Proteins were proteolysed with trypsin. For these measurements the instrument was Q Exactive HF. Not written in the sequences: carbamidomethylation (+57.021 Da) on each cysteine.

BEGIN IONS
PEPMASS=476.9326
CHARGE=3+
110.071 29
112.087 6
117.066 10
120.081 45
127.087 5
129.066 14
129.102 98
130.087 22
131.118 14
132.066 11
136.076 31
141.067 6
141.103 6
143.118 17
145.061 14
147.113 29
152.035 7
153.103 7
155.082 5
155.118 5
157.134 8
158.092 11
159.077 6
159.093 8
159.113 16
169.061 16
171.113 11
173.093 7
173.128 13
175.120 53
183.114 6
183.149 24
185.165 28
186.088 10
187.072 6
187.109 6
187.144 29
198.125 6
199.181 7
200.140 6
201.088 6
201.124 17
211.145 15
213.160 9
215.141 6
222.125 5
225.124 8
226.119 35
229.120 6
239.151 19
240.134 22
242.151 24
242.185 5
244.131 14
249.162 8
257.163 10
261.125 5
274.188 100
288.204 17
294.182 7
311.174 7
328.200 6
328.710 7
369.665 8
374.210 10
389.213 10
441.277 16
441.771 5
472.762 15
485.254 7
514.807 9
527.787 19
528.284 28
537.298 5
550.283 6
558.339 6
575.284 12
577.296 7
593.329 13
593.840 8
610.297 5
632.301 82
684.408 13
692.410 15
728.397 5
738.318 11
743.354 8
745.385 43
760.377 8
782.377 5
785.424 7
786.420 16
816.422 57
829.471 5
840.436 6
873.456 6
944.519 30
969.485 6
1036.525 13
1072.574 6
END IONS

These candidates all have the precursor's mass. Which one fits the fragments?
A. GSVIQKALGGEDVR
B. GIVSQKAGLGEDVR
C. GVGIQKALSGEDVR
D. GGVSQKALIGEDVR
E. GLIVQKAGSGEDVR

A (GSVIQKALGGEDVR). Matching b and y ions: 14 for A, 11 for B, 4 for C, 4 for D and 5 for E.

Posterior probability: 99%
Explained peaks:
- Imm-R-NH3, 112.087
- a2, 117.066
- b2, 145.061
- y1-NH3, 158.092
- y1, 175.120
- b3-H2O, 226.119
- internal ALG, 242.151
- b3, 244.131
- y2-NH3, 257.163
- y2, 274.188
- internal QKA, 328.200
- y3, 389.213
- y9++, 472.762
- y10-H2O++, 527.787
- y10-NH3++, 528.284
- y5, 575.284
- y11++, 593.329
- y6, 632.301
- b7, 684.408
- y7, 745.385
- y8, 816.422
- y9, 944.519
- y10, 1072.574